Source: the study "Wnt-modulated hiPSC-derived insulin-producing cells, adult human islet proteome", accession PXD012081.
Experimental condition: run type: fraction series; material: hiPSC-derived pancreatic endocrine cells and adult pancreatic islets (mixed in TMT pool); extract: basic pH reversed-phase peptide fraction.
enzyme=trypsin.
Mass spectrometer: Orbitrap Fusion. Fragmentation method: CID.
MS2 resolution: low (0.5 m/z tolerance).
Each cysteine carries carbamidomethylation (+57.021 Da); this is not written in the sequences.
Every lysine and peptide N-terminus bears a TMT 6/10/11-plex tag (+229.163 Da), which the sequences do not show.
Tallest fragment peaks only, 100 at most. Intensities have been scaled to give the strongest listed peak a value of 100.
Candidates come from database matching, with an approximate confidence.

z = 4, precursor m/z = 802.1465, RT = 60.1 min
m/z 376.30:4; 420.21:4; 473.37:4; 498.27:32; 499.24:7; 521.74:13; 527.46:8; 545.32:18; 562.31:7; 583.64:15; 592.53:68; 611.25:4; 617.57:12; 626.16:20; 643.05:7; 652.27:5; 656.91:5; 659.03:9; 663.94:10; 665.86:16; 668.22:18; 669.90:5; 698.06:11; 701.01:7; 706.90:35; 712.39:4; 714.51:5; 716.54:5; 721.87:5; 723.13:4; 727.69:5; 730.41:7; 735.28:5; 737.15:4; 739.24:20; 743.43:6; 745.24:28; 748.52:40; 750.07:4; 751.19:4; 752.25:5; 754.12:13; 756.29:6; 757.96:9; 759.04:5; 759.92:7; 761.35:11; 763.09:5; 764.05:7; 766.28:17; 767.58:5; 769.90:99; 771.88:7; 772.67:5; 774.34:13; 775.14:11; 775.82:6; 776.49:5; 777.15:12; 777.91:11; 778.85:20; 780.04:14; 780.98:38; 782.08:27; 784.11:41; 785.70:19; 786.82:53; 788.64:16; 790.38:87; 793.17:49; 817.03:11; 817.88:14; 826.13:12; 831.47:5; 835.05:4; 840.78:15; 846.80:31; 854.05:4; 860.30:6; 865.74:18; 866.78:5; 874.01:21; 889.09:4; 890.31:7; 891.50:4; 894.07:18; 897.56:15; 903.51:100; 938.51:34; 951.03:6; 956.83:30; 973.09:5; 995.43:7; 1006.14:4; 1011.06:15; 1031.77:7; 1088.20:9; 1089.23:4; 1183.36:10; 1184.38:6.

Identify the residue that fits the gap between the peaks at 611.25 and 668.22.
It works out to 56.97, which fits glycine (G) (residue mass 57.02).

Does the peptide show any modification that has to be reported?
Yes. Mods: oxidation on M18.

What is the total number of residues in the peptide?
The peptide is 25 residues long.

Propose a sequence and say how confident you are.
KPGHGIADCPAALENQDM[Oxidation]GTGICYR
Chance of being right: 0.99

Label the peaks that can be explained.
498.27: y3
499.24: y3 isotope
611.25: y4
665.86: y11^2
668.22: y5
698.06: b9^2
706.90: b16^3
730.41: y12^2
745.24: b17^3
786.82: y13^2
817.88: b12^2
846.80: b20^3
874.01: b13^2 or y24^3
903.51: b22^3
938.51: b14^2

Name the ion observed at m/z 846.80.
The ion b20^3 accounts for m/z 846.80: the first 20 residues (KPGHGIADCPAALENQDMGT), charge 3+.